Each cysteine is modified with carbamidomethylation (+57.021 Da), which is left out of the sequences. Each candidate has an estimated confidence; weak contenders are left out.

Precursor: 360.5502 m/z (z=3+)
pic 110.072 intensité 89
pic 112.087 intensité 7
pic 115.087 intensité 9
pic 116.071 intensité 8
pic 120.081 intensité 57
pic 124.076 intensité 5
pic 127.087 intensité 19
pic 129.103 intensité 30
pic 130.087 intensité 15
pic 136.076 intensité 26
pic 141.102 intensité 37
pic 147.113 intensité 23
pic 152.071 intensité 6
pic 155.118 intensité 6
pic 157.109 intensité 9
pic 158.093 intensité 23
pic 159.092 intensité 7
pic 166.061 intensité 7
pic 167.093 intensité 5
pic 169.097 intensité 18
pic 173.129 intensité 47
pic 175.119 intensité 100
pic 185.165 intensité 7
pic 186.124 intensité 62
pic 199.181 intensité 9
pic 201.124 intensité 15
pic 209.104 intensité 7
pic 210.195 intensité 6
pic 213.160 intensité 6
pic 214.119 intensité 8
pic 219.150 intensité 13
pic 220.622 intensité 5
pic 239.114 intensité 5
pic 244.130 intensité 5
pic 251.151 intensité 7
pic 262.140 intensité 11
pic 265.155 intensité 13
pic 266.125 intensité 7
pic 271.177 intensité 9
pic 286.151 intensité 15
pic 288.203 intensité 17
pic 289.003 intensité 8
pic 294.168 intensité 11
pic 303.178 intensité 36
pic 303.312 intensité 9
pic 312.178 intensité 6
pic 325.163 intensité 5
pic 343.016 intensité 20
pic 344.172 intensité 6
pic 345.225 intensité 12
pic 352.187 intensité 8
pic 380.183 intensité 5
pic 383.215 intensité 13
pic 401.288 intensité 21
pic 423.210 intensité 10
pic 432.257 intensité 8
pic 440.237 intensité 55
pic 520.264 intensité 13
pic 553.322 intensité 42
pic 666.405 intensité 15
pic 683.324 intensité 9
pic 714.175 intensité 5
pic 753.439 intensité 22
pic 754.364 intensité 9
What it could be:
  NVLSLLHQR	99%
Calculated mass: 1078.6247 Da
Matched intensity: 52%
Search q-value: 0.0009
Protein: Peroxisomal membrane protein PMP34 (Slc25a17, O70579)
Protein's organism: Mus musculus
Observed mass: 1078.629 Da
Residues whose order the peaks leave open: N1-V2
Peak annotations:
pic 110.072 intensité 89 immonium H
pic 112.087 intensité 7 immonium R-17
pic 115.087 intensité 9 unassigned
pic 116.071 intensité 8 unassigned
pic 120.081 intensité 57 unassigned
pic 124.076 intensité 5 unassigned
pic 127.087 intensité 19 unassigned
pic 129.103 intensité 30 unassigned
pic 130.087 intensité 15 unassigned
pic 136.076 intensité 26 unassigned
pic 141.102 intensité 37 unassigned
pic 147.113 intensité 23 unassigned
pic 152.071 intensité 6 unassigned
pic 155.118 intensité 6 unassigned
pic 157.109 intensité 9 y1-18
pic 158.093 intensité 23 y1-17
pic 159.092 intensité 7 unassigned
pic 166.061 intensité 7 unassigned
pic 167.093 intensité 5 unassigned
pic 169.097 intensité 18 unassigned
pic 173.129 intensité 47 int(LS-28)
pic 175.119 intensité 100 y1
pic 185.165 intensité 7 int(VL-28)
pic 186.124 intensité 62 a2
pic 199.181 intensité 9 unassigned
pic 201.124 intensité 15 int(LS)
pic 209.104 intensité 7 unassigned
pic 210.195 intensité 6 unassigned
pic 213.160 intensité 6 int(VL)
pic 214.119 intensité 8 b2
pic 219.150 intensité 13 unassigned
pic 220.622 intensité 5 y3^2+
pic 239.114 intensité 5 unassigned
pic 244.130 intensité 5 unassigned
pic 251.151 intensité 7 int(LH)
pic 262.140 intensité 11 unassigned
pic 265.155 intensité 13 unassigned
pic 266.125 intensité 7 int(HQ)
pic 271.177 intensité 9 unassigned
pic 286.151 intensité 15 y2-17
pic 288.203 intensité 17 unassigned
pic 289.003 intensité 8 unassigned
pic 294.168 intensité 11 unassigned
pic 303.178 intensité 36 y2
pic 303.312 intensité 9 unassigned
pic 312.178 intensité 6 unassigned
pic 325.163 intensité 5 unassigned
pic 343.016 intensité 20 unassigned
pic 344.172 intensité 6 unassigned
pic 345.225 intensité 12 unassigned
pic 352.187 intensité 8 unassigned
pic 380.183 intensité 5 unassigned
pic 383.215 intensité 13 unassigned
pic 401.288 intensité 21 unassigned
pic 423.210 intensité 10 y3-17
pic 432.257 intensité 8 unassigned
pic 440.237 intensité 55 y3
pic 520.264 intensité 13 unassigned
pic 553.322 intensité 42 y4
pic 666.405 intensité 15 y5
pic 683.324 intensité 9 unassigned
pic 714.175 intensité 5 unassigned
pic 753.439 intensité 22 y6
pic 754.364 intensité 9 unassigned

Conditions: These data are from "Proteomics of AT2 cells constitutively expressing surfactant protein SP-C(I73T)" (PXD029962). The biological source of the sample is Mus musculus. Sample details: strain: C57BL/6J; material: isolated lung alveolar type 2 cells; genotype: Sftpc I73T knock-in (I73T/CreERT). Enzymatic digestion was performed using trypsin. Spectra were acquired by HCD fragmentation; the instrument was Q Exactive HF.